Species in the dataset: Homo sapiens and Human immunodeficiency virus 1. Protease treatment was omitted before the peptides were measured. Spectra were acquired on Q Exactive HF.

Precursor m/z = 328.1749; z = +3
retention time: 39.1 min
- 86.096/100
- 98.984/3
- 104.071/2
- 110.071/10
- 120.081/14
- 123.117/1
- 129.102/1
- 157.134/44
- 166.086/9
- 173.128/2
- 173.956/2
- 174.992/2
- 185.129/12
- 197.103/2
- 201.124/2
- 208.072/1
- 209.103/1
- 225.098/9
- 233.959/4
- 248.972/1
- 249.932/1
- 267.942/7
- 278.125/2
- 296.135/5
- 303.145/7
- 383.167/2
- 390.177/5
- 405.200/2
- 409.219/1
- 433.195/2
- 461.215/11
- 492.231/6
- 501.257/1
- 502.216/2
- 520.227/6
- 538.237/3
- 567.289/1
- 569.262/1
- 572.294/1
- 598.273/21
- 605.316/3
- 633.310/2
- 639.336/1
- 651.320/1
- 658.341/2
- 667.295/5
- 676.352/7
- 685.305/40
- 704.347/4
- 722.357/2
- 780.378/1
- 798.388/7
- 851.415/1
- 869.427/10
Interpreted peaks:
mz,ion
86.10,immonium L/I
110.07,immonium H
120.08,immonium F
157.13,a_2
166.09,y_1
173.13,IS-CO internal
185.13,b_2
197.10,SH-CO internal
201.12,IS internal
209.10,HA internal
225.10,SH internal
278.13,SHA-H2O internal
296.14,SHA internal
303.15,y_2
383.17,SHAS internal
390.18,y_3
409.22,b_8++
433.20,HASH internal
461.22,y_4
598.27,y_5
667.30,y_6-H2O
685.31,y_6
780.38,y_7-H2O
798.39,y_7
851.42,y_8-H2O
869.43,y_8
Assignment: LAISHASHF
P(correct): 99%
Modified residues: none; Elemental formula: C45H67N13O12; Calculated monoisotopic mass: 981.5032 Da; Precursor mass error: -0.3 ppm; Intensity explained: 82%; Cleavages seen: 8 of 8; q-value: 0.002; Taxon: Homo sapiens; Order not fixed by the main ion series: none